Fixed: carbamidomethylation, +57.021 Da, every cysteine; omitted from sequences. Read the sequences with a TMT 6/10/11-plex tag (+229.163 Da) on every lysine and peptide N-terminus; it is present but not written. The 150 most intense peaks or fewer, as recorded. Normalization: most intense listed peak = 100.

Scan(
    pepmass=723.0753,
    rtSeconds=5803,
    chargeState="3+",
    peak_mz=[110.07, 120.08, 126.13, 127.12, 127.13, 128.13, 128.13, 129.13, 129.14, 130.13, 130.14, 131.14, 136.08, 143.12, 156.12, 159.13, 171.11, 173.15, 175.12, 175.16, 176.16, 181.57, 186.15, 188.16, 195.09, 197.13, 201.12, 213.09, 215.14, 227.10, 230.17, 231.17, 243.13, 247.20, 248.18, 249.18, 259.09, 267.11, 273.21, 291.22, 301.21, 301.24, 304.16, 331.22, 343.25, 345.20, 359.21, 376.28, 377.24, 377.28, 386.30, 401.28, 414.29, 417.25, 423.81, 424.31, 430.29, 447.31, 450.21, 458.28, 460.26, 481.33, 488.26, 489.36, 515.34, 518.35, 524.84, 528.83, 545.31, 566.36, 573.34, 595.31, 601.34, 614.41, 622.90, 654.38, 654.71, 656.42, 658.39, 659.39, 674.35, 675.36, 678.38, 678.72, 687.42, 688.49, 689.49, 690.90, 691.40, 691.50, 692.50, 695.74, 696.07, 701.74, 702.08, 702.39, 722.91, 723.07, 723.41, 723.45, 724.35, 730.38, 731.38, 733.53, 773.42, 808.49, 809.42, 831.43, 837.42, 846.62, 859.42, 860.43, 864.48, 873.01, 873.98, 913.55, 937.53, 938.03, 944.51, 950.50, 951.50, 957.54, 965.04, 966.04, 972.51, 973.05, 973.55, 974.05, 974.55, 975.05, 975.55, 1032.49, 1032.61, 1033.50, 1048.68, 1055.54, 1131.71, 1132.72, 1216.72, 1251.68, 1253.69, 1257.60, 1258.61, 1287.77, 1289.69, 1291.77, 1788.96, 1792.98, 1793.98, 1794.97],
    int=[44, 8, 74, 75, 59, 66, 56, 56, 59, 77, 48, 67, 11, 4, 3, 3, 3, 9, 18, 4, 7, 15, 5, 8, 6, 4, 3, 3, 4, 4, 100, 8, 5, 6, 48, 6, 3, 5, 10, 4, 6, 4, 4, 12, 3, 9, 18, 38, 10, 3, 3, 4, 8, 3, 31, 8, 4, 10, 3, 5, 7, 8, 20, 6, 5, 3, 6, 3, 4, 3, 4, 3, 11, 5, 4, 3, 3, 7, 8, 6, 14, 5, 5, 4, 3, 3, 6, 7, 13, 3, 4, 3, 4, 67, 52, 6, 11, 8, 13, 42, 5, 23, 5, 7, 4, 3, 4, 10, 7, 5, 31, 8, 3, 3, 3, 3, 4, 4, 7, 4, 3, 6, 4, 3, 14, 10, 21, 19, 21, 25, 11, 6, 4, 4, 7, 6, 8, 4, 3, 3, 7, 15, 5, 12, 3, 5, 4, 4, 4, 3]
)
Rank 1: EELEELM[Oxidation]SDIKK
How sure: 99%
PTMs: oxidation on M7; Precursor mass error: -1.0 ppm; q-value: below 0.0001; Protein match: Syntaxin-1A (Stx1a, O35526); Protein positions: 73-84; Precursor neutral mass: 2166.204 Da; Residues the ladder does not order: none
Ion assignments:
- 376.28: y1
- 733.53: y2
- 846.62: y3
- 423.81: y3++
- 481.33: y4++
- 1048.68: y5
- 524.84: y5++
- 359.21: b1
- 488.26: b2
- 601.34: b3
- 730.38: b4
- 859.42: b5
- 972.51: b6
- 1131.71: y6-CH4SO
- 1291.77: y7-NH3
- 1055.54: b7-CH4SO
- 1257.60: b9-CH4SO
- 331.22: a1
- 460.26: a2
- 573.34: a3
- 702.39: a4
- 831.43: a5
- 944.51: a6
- 701.74: precursor-CH4SO+++
- 723.07: precursor+++
- 230.17: cleaved tag
- 126.13: tag reporter
- 127.12: tag reporter
- 127.13: tag reporter
- 128.13: tag reporter
- 128.13: tag reporter
- 129.13: tag reporter
- 129.14: tag reporter
- 130.13: tag reporter
- 130.14: tag reporter
- 131.14: tag reporter
- 231.17: cleaved tag isotope
- 377.28: y1 isotope
- 424.31: y3++ isotope
- 702.08: precursor-CH4SO+++ isotope
- 723.41: precursor+++ isotope
- 731.38: b4 isotope
- 860.43: b5 isotope
- 1132.72: y6-CH4SO isotope
- 1258.61: b9-CH4SO isotope

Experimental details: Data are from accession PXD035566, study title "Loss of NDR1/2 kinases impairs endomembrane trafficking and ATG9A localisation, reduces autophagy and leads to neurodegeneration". In terms of species, the sample is from Mus musculus. The protein sample was treated with trypsin for digestion. Instrument: Orbitrap Eclipse; fragmentation: HCD.